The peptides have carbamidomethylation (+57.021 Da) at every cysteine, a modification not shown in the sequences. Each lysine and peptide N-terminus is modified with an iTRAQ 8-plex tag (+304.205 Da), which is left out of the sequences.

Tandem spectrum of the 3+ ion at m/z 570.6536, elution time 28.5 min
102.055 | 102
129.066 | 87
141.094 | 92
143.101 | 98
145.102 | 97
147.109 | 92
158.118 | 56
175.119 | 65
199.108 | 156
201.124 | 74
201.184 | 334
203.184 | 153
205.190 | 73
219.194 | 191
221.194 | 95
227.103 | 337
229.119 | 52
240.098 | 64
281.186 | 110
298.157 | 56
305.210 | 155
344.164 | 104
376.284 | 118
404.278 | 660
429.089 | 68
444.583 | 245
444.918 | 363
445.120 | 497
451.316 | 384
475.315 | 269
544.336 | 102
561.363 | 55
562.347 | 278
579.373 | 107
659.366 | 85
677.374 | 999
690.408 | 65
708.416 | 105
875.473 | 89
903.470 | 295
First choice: VASDPEVEQK
Confidence: confident, 99%
Other candidates: none
Modified residues: only the fixed ones | Formula: C60[13C]14H124N18[15N]2O25 | Intensity explained: 60% | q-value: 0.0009 | Residues the ladder does not order: P5-E6
Assignments: 102.055 (imm. E), 199.108 (internal PE-CO), 201.124 (internal EV-CO), 227.103 (internal PE), 229.119 (internal EV), 305.210 (intact tag), 376.284 (a1+), 404.278 (b1+), 451.316 (y1+), 475.315 (b2+), 544.336 (b3-H2O+), 561.363 (y2-H2O+), 562.347 (b3+), 579.373 (y2+), 659.366 (b4-H2O+), 677.374 (b4+), 690.408 (y3-H2O+), 708.416 (y3+), 875.473 (a6+), 903.470 (b6+)

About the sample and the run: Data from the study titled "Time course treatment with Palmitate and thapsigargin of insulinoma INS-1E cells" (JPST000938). The sample material stems from Rattus rattus. Conditions of this sample: material: INS-1E insulinoma cells; strain: INS-1E. The digestion used trypsin. The peptide ions were fragmented by HCD; the mass spectrometer was LTQ Orbitrap Velos.